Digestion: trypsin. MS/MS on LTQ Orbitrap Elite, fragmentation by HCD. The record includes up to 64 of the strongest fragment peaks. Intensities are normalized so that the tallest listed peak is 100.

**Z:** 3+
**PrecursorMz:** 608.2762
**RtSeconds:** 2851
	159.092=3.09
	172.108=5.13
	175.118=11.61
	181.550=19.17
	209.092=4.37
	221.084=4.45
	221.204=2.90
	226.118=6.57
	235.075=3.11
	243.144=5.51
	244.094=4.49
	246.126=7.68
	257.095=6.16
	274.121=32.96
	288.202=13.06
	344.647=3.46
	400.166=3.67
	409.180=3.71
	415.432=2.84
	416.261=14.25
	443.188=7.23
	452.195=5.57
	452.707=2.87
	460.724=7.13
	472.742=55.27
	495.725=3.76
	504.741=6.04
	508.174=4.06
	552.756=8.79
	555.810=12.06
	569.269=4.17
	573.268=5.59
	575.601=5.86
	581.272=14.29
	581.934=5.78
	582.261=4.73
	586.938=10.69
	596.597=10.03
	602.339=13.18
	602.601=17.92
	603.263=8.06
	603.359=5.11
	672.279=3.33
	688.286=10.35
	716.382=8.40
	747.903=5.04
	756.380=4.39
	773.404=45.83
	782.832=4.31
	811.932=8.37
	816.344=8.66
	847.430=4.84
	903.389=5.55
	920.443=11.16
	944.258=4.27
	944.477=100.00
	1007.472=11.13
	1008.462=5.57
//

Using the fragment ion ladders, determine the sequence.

The precursor's neutral mass is 1821.807 Da, given m/z 608.2762 and charge 3+.

The y series goes from the C-terminus, and its starting value is water plus a proton (19.018):
y1 175.118: +156.100 = R
y2 288.202: +113.084 = L/I
y3 416.261: +128.059 = Q
y4 602.339: +186.078 = W
y5 716.382: +114.043 = N
y6 773.404: +57.022 = G
y7 920.443: +147.039 = M(+15.99)
y8 1007.472: +87.029 = S
Interval from the last y ion to the full peptide (MH+): 815.34 = a gap, not read here

b ions in order from the N-terminus, measured from a proton (1.007):
b2 243.144: +242.137 = perhaps E + L/I, or K + N (order unknown)
b 573.268: +330.124 = a gap, not read here
b 688.286: +115.018 = D
b 816.344: +128.058 = Q
b 903.389: +87.045 = S

Partial sequence: {242.137}{330.124}DQSM[+15.9949]GNWQLR. Read L as L or I.

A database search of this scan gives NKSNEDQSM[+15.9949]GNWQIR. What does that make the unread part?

Gap 242.137 -> NK (242.138)
Gap 330.124 -> SNE (330.118)
Its calculated mass is 1821.806 Da, and the precursor gives 1821.807.

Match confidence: 0.99
Marked peaks:
m/z 159.092: imm. W
m/z 175.118: y1
m/z 226.118: b2-NH3
m/z 243.144: b2
m/z 288.202: y2
m/z 344.647: b6^2
m/z 400.166: b7-NH3^2
m/z 416.261: y3
m/z 443.188: b8-H2O^2
m/z 452.195: b8^2
m/z 460.724: y7^2
m/z 495.725: y8-NH3^2
m/z 573.268: b5
m/z 586.938: parent-CH4SO^3
m/z 602.339: y4
m/z 602.601: parent-NH3^3
m/z 688.286: b6
m/z 716.382: y5
m/z 756.380: y6-NH3
m/z 773.404: y6
m/z 816.344: b7
m/z 903.389: b8
m/z 920.443: y7
m/z 1007.472: y8